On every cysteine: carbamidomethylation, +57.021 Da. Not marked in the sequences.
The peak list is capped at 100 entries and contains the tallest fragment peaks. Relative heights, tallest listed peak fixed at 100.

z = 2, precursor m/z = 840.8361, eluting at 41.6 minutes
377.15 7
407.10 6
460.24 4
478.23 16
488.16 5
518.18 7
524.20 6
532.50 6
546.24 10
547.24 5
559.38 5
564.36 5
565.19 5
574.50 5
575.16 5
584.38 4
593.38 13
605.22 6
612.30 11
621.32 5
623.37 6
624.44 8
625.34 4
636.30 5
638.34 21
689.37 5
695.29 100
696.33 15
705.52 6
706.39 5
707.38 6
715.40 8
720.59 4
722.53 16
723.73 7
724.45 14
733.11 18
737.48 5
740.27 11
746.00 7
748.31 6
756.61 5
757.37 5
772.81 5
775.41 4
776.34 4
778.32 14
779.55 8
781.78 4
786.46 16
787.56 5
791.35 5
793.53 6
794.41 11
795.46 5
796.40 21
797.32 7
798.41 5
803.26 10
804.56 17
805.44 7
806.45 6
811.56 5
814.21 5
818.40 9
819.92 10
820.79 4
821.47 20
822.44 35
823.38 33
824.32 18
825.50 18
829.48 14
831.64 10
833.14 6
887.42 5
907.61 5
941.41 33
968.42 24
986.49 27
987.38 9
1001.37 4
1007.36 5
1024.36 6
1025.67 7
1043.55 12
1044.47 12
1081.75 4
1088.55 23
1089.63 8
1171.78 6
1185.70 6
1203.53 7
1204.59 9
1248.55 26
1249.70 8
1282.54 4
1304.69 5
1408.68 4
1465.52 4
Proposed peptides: {"DTSECFVFGCTSDR": "99%"}
Modified residues: only the fixed ones | Formula: C68H101N19O27S2 | Monoisotopic mass: 1679.6556 Da | Mass error: +1.2 ppm | Bond coverage: 9 of 13 | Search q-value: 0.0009 | Protein: Chondroitinase B (ACA1_062050, L8GY35) | Organism: Acanthamoeba castellanii | Stretches of unproven order: D1-T2, V7-F8, S12-R14
Identified fragments: 377.15 y3 | 460.24 y4-H2O | 478.23 y4 | 565.19 a5 | 575.16 b5-H2O | 593.38 b5 | 621.32 y5-NH3 | 638.34 y5 | 689.37 y11++ | 695.29 y6 | 696.33 y6 iso1 | 733.11 y12++ | 740.27 b6 | 821.47 b7-H2O | 941.41 y8 | 968.42 b8-H2O | 986.49 b8 | 987.38 b8 iso1 | 1043.55 b9 | 1088.55 y9 | 1089.63 y9 iso1 | 1203.53 b10 | 1248.55 y10 | 1249.70 y10 iso1 | 1304.69 b11

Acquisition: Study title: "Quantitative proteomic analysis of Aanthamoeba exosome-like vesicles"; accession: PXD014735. The sample was taken from Acanthamoeba castellanii. Recorded for this sample: strain: ATCC 30010; material: extracellular vesicles from culture supernatant; medium: PYG medium (proteose peptone yeast extract glucose); extract: exosome-like vesicle protein, trypsin digest, desalted. Digestion enzyme: trypsin. Precursors were fragmented using CID; instrument: LTQ Orbitrap. Fragments were measured at unit resolution, so match them within 0.5 m/z.